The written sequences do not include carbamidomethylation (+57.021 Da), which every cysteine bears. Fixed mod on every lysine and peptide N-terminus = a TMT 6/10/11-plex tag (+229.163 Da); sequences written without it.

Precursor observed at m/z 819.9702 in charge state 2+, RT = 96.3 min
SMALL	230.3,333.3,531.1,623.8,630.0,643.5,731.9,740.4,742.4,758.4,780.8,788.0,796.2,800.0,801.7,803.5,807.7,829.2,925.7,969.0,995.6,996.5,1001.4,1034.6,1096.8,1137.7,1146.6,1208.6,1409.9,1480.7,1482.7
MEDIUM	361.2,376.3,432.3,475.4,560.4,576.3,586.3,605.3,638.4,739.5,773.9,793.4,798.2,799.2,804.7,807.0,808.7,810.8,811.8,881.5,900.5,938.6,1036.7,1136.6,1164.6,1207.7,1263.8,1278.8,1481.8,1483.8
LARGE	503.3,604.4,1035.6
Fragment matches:
1035.6 → y8
604.4 → b4
503.3 → b3
810.8 → prec-H2O²⁺
1036.7 → y8 M+1
361.2 → b1
432.3 → b2
1136.6 → y9
376.3 → y1
739.5 → y4
1207.7 → y10
1278.8 → y11
475.4 → y2
638.4 → y3
576.3 → a4
586.3 → b4-H2O
1263.8 → b11
900.5 → b8
605.3 → b4 M+1
938.6 → y7
1164.6 → b10
881.5 → y6
333.3 → a1
758.4 → b6
1146.6 → b10-H2O
1137.7 → y9 M+1
1208.6 → y10 M+1
1001.4 → b9
Peptide call: MAATPGAATYVK
Conf.: 0.99
Mods: only the fixed ones
Elemental formula: C68[13C]8H125N15[15N]2O20S
Bond coverage: 10 of 11
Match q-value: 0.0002

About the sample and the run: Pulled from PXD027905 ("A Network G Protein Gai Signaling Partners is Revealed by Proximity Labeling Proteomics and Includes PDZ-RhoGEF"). Species sampled: Homo sapiens. Protease: trypsin. The peptide ions were fragmented by CID; the mass spectrometer was Orbitrap Fusion. Expect fragment mass errors of up to 0.5 m/z.